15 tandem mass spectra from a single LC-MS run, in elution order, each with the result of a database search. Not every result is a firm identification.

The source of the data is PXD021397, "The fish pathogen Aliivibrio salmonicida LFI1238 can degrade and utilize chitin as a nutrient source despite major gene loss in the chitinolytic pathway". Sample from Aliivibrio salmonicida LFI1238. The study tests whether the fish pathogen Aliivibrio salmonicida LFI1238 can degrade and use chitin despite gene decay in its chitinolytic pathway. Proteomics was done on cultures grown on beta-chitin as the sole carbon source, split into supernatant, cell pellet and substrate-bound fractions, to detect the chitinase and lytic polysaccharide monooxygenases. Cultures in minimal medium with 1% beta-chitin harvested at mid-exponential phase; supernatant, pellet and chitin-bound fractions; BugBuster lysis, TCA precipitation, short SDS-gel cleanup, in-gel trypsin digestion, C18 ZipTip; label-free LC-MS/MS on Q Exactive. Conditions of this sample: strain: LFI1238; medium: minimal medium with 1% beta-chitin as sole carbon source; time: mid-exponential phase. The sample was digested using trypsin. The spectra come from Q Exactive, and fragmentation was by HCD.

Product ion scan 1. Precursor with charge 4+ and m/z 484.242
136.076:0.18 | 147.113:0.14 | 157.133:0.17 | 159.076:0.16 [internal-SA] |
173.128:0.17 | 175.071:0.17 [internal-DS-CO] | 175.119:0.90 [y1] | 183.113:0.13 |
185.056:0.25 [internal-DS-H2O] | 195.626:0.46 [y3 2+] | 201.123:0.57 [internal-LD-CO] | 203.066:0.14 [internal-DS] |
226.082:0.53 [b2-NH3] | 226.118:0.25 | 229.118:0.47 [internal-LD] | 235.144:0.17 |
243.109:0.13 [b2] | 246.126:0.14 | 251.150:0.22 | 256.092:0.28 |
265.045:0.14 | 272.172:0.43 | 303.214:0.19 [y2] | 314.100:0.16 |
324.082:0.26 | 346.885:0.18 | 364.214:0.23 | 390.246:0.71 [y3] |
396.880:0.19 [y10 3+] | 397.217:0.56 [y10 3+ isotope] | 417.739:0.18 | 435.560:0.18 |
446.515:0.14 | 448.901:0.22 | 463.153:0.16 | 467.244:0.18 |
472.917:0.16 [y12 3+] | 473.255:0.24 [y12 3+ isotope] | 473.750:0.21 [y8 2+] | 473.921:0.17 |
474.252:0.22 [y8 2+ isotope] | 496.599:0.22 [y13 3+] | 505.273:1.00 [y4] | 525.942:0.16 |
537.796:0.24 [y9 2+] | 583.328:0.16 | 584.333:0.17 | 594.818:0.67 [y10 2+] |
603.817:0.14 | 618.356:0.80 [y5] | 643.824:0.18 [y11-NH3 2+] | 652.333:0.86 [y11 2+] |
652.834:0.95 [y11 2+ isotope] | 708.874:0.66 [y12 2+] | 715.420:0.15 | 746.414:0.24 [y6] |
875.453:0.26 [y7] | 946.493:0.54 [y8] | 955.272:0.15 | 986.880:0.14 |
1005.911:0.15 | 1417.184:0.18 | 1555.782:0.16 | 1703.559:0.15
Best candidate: NQDSALDNKAEQLDSKR with an M+2 precursor, almost certain, 99%

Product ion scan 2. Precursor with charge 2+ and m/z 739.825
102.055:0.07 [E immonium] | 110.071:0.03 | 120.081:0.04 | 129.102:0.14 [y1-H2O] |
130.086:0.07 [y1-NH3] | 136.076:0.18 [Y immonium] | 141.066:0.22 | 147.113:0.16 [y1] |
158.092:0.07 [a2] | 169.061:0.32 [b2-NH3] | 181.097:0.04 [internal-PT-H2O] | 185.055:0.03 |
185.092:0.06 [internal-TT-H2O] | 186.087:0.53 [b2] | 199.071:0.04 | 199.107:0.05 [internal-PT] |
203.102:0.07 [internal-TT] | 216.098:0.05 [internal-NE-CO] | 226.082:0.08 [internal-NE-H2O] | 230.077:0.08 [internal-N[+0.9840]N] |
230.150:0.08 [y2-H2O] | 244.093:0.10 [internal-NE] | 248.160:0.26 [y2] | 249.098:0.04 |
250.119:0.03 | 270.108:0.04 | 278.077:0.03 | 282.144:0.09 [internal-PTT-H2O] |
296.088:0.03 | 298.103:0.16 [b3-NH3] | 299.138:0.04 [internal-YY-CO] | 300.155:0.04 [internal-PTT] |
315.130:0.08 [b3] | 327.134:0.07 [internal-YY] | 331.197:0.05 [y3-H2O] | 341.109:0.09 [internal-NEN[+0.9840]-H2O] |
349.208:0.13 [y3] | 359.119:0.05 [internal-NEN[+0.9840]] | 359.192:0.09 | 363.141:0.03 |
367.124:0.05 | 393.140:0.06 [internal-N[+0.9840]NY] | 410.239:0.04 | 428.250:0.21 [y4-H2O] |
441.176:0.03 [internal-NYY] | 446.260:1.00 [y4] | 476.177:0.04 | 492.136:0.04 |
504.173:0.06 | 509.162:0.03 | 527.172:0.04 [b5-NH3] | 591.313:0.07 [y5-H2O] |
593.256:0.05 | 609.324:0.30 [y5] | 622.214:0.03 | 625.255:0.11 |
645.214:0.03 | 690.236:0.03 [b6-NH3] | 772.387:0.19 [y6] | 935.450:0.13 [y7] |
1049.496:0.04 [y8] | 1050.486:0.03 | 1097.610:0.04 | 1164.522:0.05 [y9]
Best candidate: ANEN[+0.9840]NYYYPTTK, more likely than not, 75%; or ANENN[+0.9840]YYYPTTK, less likely, 20%

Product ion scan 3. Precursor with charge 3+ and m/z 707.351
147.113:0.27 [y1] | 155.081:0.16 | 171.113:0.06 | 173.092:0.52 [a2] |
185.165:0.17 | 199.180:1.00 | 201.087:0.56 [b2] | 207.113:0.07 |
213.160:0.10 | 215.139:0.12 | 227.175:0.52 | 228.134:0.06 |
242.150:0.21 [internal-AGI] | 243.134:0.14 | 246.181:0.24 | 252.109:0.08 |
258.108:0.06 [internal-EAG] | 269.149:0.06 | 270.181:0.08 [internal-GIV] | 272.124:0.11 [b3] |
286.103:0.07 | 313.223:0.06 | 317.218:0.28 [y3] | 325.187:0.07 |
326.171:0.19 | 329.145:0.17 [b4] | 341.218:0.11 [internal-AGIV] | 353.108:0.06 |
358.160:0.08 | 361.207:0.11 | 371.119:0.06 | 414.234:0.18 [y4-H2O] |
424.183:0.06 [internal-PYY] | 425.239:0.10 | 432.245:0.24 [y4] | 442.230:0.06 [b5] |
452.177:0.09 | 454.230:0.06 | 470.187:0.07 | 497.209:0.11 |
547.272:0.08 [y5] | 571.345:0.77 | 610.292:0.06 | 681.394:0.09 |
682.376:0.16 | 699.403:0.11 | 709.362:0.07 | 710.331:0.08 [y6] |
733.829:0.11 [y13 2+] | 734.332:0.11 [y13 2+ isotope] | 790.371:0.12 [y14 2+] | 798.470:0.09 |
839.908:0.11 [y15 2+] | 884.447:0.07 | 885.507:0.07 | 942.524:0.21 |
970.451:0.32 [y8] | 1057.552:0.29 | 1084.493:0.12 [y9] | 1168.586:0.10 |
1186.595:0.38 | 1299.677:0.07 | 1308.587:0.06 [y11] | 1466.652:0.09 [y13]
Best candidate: AEAGIVISASHNPYYDN[+0.9840]GIK, almost certain, 99%

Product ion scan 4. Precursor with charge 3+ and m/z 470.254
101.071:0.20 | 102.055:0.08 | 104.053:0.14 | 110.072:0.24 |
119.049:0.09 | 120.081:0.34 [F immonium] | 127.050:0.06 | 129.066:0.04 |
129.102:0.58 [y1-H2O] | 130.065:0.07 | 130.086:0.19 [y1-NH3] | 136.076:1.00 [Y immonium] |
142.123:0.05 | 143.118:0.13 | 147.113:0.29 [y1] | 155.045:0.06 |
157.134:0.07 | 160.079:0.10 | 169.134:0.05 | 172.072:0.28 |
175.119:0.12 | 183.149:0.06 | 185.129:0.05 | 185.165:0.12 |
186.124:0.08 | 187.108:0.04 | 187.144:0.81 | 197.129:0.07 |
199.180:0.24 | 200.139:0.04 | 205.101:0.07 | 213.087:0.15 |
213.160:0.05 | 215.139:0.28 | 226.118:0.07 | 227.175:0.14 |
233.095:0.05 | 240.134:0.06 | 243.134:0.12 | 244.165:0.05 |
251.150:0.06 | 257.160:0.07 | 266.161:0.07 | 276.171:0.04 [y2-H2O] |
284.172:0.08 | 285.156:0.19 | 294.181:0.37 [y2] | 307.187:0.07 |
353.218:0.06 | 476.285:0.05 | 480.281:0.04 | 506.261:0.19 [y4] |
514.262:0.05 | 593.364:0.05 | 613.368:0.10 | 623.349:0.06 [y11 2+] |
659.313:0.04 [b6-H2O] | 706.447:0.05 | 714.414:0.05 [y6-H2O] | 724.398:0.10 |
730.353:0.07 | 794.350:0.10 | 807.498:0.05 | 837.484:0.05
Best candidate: YN[+0.9840]GNKVILPDFK, more likely than not, 70%; or YNGN[+0.9840]KVILPDFK, less likely, 5%

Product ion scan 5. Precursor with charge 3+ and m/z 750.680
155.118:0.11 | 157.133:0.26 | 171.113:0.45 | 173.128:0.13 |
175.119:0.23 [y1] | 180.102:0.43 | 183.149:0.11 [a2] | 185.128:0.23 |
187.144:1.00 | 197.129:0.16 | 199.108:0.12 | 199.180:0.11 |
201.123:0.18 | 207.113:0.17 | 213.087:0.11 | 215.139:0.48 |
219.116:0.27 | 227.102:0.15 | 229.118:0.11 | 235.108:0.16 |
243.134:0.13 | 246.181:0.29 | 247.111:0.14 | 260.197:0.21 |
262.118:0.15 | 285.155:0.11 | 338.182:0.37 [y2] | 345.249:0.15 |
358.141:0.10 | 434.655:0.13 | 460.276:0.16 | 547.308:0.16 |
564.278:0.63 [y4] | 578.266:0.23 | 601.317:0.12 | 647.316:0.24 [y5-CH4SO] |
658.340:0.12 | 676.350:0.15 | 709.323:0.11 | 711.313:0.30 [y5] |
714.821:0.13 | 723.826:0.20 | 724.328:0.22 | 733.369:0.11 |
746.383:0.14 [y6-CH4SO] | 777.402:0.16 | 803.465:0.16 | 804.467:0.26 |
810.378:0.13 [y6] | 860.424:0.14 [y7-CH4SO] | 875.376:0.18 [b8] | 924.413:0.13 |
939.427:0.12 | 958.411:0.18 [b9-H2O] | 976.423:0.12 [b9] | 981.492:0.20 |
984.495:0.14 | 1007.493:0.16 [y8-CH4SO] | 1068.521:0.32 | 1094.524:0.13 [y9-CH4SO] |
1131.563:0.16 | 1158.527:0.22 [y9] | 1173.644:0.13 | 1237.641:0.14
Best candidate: IPTEFDGDTLSFNVM[+15.9949]PEYR with an M+3 precursor, highly likely, 85%

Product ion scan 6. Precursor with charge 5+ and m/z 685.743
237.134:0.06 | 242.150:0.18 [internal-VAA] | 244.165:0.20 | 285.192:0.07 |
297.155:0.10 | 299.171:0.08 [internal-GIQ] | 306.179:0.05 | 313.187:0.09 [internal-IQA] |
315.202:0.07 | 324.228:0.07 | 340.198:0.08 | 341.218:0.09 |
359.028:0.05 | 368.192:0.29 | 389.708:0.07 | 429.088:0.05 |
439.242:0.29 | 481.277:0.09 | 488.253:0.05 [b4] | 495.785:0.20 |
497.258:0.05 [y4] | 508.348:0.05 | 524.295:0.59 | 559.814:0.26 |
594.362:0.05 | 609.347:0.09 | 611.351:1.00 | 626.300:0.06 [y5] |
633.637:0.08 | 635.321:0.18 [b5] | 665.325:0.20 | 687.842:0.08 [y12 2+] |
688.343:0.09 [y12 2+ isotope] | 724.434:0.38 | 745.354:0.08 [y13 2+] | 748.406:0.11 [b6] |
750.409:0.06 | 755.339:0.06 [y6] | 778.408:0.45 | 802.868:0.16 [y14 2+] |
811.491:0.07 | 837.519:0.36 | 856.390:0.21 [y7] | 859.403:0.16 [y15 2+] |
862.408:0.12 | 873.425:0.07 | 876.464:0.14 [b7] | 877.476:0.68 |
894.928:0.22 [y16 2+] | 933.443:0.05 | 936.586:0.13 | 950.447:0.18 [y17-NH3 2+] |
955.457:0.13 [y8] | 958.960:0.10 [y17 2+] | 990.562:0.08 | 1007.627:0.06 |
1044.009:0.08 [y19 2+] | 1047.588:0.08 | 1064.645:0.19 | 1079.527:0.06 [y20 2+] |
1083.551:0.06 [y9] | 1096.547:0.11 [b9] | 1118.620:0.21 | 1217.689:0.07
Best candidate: KMDLFIQYGVAAGIQALDDSGFKVTEENAHR with an M+1 precursor, almost certain, 98%

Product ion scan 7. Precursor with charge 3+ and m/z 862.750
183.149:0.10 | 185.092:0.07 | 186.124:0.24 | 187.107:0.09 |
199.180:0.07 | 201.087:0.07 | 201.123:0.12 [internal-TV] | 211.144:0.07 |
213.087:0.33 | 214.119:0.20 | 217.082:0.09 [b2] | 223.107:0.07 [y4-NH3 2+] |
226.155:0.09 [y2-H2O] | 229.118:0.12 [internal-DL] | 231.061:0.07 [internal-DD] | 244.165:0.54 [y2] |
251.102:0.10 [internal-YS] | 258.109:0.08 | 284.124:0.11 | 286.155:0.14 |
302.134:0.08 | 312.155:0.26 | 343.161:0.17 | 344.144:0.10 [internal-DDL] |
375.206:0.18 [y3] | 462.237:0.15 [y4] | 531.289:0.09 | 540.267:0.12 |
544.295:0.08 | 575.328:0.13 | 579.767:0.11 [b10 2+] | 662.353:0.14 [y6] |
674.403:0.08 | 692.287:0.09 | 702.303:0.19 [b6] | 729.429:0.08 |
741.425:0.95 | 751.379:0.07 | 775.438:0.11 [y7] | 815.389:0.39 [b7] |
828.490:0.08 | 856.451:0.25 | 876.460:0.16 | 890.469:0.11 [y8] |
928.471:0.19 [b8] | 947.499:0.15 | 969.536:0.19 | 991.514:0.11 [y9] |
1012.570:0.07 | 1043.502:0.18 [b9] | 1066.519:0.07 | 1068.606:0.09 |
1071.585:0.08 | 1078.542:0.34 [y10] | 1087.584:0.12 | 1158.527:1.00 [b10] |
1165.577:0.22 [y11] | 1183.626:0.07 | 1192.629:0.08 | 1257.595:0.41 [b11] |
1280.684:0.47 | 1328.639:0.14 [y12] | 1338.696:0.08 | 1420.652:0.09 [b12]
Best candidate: DTVRDDLLDDVYSSTDLSLSMPK with an M+1 precursor, almost certain, 99%

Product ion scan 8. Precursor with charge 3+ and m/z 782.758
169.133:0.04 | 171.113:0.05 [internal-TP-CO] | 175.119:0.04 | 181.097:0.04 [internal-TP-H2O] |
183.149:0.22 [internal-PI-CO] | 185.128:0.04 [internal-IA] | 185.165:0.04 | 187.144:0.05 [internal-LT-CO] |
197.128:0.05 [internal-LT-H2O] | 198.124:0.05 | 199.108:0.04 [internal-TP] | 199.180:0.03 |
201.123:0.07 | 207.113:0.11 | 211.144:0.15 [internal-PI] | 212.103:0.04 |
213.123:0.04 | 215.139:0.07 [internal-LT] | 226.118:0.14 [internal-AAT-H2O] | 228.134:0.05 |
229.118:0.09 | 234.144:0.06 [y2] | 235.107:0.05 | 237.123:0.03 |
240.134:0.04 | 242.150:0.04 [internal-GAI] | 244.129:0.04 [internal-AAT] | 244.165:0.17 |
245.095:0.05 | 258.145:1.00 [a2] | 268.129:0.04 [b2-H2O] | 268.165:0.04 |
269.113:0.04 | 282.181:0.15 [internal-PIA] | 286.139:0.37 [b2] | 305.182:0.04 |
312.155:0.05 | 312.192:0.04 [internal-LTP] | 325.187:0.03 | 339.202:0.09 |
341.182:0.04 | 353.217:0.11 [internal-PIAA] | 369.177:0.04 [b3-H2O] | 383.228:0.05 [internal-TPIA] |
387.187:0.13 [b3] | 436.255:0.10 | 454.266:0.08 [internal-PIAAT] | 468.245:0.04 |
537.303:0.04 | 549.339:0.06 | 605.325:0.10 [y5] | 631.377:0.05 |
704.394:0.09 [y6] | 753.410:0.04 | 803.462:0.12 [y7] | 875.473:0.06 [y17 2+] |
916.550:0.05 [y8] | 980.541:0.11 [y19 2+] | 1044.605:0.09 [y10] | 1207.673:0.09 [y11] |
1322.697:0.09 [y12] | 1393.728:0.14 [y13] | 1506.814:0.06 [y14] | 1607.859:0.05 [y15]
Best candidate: [+57.0215]-DLTPIAATIADYGAIVVNKESK, more likely than not, 65%

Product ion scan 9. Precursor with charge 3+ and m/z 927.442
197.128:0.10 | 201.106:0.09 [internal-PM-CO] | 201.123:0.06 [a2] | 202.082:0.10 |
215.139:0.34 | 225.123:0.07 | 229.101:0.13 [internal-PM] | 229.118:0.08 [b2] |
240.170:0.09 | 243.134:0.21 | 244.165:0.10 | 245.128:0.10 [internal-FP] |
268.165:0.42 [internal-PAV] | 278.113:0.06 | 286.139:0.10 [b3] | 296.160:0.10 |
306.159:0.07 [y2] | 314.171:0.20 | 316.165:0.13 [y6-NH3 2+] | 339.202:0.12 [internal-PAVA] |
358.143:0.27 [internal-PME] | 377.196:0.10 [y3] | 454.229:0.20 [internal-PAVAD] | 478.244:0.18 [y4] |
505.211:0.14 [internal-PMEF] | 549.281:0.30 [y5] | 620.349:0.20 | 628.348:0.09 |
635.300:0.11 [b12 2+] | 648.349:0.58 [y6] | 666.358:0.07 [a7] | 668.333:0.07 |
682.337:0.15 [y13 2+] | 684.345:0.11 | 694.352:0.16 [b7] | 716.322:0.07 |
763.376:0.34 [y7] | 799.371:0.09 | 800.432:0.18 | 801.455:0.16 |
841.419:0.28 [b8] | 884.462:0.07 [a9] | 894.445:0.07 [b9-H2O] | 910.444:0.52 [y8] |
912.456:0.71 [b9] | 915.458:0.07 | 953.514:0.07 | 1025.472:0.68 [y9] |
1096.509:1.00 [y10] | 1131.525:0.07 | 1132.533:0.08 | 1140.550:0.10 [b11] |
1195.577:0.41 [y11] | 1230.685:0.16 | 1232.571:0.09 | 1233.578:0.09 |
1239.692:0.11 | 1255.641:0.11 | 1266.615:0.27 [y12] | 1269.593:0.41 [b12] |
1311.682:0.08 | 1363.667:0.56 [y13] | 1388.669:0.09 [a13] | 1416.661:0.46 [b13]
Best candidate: LDGASLHFAPMEFPAVADFDVATAMR with an M+1 precursor, almost certain, 99%

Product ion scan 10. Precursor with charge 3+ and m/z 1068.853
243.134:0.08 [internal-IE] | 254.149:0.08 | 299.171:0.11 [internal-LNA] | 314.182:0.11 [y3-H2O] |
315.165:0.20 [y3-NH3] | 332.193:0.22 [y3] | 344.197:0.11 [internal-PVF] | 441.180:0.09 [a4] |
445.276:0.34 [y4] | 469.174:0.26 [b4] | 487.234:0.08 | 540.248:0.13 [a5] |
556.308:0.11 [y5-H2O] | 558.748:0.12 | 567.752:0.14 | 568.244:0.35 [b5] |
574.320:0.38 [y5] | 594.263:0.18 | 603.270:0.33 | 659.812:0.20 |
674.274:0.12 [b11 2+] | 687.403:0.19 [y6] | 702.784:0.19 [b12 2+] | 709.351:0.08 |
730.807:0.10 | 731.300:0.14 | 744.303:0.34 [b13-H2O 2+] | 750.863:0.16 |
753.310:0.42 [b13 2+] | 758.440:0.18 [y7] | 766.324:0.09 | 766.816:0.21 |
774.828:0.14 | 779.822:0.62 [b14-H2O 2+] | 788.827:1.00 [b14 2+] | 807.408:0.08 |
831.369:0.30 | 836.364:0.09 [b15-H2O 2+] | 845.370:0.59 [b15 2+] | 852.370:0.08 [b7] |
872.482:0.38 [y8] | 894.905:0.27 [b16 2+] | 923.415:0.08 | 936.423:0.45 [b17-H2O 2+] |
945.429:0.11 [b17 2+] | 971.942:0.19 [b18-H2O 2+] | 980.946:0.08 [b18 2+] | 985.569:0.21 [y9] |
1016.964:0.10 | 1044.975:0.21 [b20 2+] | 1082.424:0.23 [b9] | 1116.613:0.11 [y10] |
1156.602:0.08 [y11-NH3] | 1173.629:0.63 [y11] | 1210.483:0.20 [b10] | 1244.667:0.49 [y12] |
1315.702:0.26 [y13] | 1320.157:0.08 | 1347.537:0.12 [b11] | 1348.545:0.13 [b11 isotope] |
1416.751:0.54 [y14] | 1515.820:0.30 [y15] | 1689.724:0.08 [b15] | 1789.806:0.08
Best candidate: C[+39.9949]DIPVFHDDQHGTAIVTAAGMLNAIELQGK, more likely than not, 70%

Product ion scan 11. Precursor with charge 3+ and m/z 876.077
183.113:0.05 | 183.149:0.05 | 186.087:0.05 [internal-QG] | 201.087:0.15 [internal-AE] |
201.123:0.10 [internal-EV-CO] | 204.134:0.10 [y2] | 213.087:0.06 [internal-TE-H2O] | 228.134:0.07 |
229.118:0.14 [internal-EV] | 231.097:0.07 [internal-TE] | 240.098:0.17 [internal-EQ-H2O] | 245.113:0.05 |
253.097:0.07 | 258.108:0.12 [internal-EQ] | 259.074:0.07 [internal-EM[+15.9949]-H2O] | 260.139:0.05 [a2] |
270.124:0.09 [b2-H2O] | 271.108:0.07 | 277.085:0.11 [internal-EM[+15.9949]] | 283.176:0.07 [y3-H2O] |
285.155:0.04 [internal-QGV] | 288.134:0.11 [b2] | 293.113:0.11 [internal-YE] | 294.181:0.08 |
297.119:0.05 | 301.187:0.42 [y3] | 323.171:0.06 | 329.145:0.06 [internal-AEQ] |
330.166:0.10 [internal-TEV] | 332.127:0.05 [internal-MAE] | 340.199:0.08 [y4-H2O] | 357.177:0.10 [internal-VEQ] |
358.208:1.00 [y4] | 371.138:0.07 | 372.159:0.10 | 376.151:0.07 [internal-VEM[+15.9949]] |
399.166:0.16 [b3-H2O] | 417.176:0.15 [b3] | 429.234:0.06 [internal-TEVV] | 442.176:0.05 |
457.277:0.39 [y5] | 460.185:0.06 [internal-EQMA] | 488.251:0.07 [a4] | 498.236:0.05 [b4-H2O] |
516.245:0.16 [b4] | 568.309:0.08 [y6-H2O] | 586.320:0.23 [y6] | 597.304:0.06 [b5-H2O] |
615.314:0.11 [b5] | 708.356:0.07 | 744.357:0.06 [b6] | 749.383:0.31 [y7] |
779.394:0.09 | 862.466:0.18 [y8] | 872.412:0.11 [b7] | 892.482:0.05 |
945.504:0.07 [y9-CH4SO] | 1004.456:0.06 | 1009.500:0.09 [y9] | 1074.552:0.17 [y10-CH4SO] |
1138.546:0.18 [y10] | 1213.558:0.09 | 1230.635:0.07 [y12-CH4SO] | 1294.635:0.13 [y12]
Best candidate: WTEVVEQMAEQGVEM[+15.9949]LYEVGPGK with an M+1 precursor, highly likely, 95%

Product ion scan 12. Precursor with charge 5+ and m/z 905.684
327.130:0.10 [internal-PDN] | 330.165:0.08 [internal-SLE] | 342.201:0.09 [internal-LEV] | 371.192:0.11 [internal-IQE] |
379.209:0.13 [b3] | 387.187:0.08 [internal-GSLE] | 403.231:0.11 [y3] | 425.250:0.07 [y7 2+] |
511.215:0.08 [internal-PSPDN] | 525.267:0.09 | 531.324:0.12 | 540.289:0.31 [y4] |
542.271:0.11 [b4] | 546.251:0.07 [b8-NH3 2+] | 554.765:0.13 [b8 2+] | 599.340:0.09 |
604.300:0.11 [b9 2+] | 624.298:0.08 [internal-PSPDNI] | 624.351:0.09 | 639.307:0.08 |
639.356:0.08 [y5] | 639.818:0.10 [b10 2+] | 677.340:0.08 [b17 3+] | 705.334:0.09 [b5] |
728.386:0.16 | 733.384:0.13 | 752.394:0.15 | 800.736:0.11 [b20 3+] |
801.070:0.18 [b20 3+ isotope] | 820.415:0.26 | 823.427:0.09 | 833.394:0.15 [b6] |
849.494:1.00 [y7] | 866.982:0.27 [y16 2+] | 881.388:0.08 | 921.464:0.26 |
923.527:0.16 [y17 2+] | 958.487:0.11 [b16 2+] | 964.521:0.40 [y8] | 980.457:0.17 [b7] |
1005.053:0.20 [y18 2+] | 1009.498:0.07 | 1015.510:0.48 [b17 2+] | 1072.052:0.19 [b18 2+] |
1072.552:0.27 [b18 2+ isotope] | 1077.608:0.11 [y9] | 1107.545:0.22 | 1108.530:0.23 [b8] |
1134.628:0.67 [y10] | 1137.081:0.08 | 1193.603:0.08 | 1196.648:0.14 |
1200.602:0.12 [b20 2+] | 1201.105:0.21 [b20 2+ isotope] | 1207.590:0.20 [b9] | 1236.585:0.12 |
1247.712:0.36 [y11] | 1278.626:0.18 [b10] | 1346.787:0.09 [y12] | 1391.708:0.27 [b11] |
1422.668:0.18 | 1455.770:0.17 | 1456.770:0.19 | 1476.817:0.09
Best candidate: LQHYYQFQVALKPSPDNIQELYLGSLEVLGIDPLVHDIR with an M+3 precursor, almost certain, 98%

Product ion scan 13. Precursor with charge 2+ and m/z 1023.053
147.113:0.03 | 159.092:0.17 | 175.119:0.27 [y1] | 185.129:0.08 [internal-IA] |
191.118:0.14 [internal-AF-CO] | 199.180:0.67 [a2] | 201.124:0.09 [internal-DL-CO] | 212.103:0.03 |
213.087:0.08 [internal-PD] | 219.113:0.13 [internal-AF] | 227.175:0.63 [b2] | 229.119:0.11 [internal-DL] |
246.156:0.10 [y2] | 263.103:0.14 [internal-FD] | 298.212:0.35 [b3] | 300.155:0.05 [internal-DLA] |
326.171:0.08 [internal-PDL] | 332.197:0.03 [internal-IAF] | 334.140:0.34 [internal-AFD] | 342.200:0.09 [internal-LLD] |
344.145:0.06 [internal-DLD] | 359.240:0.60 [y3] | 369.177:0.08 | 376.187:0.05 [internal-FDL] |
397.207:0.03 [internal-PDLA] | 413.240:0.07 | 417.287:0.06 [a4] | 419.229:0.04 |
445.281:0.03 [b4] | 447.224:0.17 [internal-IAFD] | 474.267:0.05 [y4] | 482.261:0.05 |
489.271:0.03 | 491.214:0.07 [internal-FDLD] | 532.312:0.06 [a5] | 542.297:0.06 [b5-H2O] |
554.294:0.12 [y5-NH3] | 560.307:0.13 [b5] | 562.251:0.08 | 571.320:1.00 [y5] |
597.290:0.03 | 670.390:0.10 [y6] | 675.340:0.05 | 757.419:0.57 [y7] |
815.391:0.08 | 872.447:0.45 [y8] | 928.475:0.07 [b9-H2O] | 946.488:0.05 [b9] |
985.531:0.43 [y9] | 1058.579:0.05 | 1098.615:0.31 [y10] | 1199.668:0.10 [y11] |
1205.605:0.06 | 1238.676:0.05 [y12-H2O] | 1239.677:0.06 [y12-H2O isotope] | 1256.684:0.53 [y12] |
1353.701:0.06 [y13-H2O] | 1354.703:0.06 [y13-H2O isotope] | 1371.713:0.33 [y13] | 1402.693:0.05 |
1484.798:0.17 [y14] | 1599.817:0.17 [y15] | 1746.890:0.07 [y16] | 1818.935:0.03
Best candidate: LIAFDLDGTLLDSVPDLAR with an M+1 precursor, almost certain, 99%

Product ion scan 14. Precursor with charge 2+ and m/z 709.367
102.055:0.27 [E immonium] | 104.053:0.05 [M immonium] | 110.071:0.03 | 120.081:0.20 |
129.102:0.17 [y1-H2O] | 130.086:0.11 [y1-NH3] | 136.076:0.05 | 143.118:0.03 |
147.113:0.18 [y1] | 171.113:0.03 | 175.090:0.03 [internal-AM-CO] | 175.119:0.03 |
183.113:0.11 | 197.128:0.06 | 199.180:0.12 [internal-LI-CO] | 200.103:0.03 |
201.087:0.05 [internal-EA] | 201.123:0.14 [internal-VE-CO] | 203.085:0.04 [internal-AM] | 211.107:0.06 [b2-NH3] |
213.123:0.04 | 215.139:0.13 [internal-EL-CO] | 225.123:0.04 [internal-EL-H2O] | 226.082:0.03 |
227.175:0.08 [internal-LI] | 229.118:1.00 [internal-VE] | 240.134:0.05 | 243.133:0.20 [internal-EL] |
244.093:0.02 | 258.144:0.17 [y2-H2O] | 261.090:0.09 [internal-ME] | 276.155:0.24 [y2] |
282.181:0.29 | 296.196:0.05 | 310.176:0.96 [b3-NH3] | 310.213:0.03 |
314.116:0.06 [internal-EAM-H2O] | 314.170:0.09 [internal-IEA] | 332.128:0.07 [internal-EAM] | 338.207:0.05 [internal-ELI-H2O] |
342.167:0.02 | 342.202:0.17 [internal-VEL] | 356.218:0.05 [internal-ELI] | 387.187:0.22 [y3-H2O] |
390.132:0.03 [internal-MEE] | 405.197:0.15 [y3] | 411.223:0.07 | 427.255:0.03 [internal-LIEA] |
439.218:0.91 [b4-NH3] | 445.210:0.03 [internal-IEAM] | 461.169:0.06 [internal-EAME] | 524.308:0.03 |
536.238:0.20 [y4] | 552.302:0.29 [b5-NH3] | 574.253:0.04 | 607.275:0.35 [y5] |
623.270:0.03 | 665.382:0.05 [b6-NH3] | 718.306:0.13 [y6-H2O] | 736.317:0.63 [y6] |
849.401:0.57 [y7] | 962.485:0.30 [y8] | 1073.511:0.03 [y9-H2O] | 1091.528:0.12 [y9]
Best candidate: QVVELIEAMEEK, almost certain, 99%

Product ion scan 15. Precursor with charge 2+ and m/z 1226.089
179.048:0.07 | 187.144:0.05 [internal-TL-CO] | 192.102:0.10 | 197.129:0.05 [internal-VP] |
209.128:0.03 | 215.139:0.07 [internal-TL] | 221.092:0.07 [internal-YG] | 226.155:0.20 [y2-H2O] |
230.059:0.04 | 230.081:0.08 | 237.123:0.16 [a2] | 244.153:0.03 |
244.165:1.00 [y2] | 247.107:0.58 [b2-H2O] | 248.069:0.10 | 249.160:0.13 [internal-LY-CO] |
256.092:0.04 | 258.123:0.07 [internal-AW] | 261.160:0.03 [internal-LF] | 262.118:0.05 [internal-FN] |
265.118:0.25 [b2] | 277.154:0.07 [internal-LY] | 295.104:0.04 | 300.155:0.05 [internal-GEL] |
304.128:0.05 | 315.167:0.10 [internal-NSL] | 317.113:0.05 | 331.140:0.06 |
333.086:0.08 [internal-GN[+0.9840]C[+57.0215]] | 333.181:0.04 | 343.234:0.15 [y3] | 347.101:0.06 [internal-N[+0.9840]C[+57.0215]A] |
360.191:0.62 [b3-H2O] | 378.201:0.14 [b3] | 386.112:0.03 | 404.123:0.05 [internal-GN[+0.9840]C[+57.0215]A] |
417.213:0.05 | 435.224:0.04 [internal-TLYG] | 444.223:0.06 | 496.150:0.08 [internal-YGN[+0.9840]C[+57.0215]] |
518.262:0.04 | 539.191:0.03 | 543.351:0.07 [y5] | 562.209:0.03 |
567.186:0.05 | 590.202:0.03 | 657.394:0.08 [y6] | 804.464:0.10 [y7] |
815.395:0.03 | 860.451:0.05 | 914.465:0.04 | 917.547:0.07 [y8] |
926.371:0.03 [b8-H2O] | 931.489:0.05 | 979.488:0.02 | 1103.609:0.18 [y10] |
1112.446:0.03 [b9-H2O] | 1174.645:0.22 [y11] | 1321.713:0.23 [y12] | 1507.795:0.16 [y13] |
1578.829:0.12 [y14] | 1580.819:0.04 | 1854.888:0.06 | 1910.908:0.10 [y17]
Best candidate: YTLYGN[+0.9840]C[+57.0215]AWFAGELFNSLVPK, highly likely, 95%